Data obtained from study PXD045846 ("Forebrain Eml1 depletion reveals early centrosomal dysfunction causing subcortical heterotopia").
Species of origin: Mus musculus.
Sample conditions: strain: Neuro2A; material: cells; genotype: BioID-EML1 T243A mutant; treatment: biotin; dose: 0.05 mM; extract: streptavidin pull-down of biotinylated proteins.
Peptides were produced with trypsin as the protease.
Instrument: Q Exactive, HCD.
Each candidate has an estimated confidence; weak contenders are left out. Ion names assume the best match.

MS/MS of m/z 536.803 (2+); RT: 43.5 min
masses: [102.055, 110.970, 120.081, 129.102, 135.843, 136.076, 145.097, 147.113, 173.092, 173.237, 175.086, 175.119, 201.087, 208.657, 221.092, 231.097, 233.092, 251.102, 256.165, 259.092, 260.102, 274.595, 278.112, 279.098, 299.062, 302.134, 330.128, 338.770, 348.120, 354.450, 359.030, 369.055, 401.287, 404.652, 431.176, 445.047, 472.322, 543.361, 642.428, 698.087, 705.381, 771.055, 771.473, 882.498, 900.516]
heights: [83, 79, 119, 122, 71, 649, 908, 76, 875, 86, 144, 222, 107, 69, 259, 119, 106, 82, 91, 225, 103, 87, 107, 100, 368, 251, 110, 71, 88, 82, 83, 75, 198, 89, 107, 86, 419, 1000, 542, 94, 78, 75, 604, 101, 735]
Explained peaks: 175.119 y1; 401.287 y3; 472.322 y4; 543.361 y5; 642.428 y6; 771.473 y7; 900.516 y8; 173.092 b2; 302.134 b3; 431.176 b4; 882.498 y8-H2O; 145.097 a2; 201.087 AE internal; 231.097 EE-CO internal; 256.165 AAL internal; 259.092 EE internal; 330.128 AEE internal; 102.055 imm. E
Proposed peptide: TAEEVAALIR, confident, 99%
Chemical formula: C46H81N13O16
Calculated mass: 1071.5924 Da
Explained intensity: 66%
Protein: Pre-mRNA-processing-splicing factor 8 (Prpf8, Q99PV0)